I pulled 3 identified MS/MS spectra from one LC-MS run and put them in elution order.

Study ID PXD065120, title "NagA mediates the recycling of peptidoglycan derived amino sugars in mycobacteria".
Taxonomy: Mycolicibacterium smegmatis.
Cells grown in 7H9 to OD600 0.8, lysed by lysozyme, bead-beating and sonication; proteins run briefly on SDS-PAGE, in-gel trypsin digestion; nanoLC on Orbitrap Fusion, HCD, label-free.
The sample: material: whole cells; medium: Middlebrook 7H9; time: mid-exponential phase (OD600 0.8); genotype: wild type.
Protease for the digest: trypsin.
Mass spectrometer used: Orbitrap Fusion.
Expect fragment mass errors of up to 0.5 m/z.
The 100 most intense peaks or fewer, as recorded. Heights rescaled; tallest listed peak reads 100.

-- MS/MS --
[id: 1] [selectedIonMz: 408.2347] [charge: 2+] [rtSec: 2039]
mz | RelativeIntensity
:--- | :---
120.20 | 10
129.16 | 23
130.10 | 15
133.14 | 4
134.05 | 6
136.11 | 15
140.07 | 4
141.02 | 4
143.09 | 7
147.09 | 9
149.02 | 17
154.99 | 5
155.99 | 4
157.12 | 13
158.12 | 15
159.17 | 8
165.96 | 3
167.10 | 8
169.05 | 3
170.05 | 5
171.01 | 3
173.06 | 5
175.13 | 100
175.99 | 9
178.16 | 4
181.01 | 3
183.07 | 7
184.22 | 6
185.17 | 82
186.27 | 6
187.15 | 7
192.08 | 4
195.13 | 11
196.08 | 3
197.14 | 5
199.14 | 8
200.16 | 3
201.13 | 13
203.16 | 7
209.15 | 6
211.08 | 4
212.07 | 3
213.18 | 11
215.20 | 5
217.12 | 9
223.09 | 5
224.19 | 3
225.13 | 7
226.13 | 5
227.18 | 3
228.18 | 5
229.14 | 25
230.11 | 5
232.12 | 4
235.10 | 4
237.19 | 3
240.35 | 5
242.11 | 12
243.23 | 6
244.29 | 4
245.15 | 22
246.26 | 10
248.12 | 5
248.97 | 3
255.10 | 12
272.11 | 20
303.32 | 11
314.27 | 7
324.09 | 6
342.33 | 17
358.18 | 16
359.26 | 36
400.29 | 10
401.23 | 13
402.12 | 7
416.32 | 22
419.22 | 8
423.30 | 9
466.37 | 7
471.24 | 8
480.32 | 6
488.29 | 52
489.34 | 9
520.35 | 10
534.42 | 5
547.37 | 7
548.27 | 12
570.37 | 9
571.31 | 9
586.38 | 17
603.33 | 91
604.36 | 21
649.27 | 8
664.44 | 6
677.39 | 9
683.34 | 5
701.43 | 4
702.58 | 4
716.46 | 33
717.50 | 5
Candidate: VLDELAR
Match confidence: high
Precursor error: -0.0 ppm | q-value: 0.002 | Source protein: tRNA N6-adenosine threonylcarbamoyltransferase (tsaD, A0QSS1) | Precursor neutral mass: 814.455 Da | Order taken from the database: none
Identified fragments: 157.12 = y1-H2O | 158.12 = y1-NH3 | 175.13 = y1 | 185.17 = a2 | 195.13 = b2-H2O | 213.18 = b2 | 228.18 = y2-H2O | 229.14 = y2-NH3 | 359.26 = y3 | 471.24 = y4-NH3 | 488.29 = y4 | 489.34 = y4 M+1 | 570.37 = b5 | 603.33 = y5 | 604.36 = y5 M+1 | 716.46 = y6 | 717.50 = y6 M+1

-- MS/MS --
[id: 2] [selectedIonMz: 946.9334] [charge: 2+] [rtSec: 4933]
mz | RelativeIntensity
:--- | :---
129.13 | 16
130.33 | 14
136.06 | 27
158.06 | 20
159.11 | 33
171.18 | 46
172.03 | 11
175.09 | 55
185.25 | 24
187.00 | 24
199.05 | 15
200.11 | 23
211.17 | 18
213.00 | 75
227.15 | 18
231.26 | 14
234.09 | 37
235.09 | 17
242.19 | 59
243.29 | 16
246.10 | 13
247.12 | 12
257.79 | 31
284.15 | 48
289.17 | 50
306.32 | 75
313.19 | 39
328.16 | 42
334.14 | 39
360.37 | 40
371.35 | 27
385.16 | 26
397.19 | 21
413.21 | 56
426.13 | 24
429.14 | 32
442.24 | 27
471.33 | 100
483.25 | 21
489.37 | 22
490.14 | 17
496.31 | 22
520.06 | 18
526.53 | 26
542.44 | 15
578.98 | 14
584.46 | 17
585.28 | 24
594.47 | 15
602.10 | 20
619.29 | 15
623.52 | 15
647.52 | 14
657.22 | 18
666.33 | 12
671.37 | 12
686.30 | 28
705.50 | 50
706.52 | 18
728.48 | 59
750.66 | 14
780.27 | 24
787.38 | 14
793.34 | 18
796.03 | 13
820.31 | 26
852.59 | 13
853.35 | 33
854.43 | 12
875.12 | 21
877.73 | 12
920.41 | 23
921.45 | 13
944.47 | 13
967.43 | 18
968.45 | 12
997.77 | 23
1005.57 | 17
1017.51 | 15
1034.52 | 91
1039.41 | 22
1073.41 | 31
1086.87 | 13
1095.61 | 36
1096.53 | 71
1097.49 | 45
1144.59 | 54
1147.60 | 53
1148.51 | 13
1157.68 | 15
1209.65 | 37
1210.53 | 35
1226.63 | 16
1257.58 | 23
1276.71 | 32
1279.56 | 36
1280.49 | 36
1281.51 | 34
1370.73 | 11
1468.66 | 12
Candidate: WFPDAELNTC(cam)ANALDR
Match confidence: fairly high
Precursor error: -0.0 ppm | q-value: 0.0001 | Source protein: AMP-dependent synthetase and ligase (MSMEI_5255, I7FS83) | Precursor neutral mass: 1891.852 Da | Order taken from the database: W1-F2, P3-A5, T9-D15
Identified fragments: 158.06 = y1-NH3 | 175.09 = y1 | 306.32 = a2 | 334.14 = b2 | 385.16 = y3-H2O | 413.21 = b3-H2O | 920.41 = y8 | 921.45 = y8 M+1 | 1017.51 = y9-NH3 | 1034.52 = y9 | 1147.60 = y10 | 1148.51 = y10 M+1 | 1276.71 = y11

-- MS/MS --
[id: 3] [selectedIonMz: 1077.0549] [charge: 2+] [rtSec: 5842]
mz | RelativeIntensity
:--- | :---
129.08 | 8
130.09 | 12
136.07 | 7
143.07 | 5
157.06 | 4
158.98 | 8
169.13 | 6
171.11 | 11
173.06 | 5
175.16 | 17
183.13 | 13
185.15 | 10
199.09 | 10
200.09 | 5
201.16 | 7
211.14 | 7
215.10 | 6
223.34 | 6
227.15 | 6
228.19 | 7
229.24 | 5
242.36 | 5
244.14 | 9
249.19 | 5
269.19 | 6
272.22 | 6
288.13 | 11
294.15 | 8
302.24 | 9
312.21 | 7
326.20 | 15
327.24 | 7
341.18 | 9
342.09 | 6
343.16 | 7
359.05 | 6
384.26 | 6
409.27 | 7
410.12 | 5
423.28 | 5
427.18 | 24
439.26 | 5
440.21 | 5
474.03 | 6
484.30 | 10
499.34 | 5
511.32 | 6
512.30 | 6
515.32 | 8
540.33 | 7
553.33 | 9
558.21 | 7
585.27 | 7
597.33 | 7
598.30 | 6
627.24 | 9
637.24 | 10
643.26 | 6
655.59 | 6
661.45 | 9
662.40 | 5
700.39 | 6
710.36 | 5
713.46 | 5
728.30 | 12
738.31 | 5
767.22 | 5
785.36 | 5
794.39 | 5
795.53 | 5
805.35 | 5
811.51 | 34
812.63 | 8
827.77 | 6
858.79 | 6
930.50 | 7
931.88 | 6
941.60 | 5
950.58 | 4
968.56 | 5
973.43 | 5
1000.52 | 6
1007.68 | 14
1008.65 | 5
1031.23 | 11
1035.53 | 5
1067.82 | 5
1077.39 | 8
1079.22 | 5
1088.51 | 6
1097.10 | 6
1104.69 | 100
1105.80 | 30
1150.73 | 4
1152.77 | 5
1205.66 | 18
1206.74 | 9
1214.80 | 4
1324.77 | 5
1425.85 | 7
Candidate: TPIDWDGYTPPVPAQGLGIR
Match confidence: high
Precursor error: -0.0 ppm | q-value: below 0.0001 | Source protein: Methionine synthase (metH, A0QZX6) | Precursor neutral mass: 2152.095 Da | Order taken from the database: T1-P2, W5-D6, P11-V12, P13-Q15, G16-G18
Identified fragments: 136.07 = Imm-Y | 157.06 = y1-H2O | 158.98 = Imm-W | 171.11 = a2 | 175.16 = y1 | 199.09 = b2 | 288.13 = y2 | 294.15 = b3-H2O | 312.21 = b3 | 409.27 = b4-H2O | 427.18 = b4 | 515.32 = y5 | 585.27 = a5 | 700.39 = a6 | 710.36 = b6-H2O | 713.46 = y14++ | 728.30 = b6 | 785.36 = b7 | 794.39 = y8-NH3 | 811.51 = y8 | 812.63 = y8 M+1 | 930.50 = b8-H2O | 1007.68 = y10 | 1008.65 = y10 M+1 | 1104.69 = y11 | 1105.80 = y11 M+1 | 1205.66 = y12 | 1206.74 = y12 M+1 | 1425.85 = y14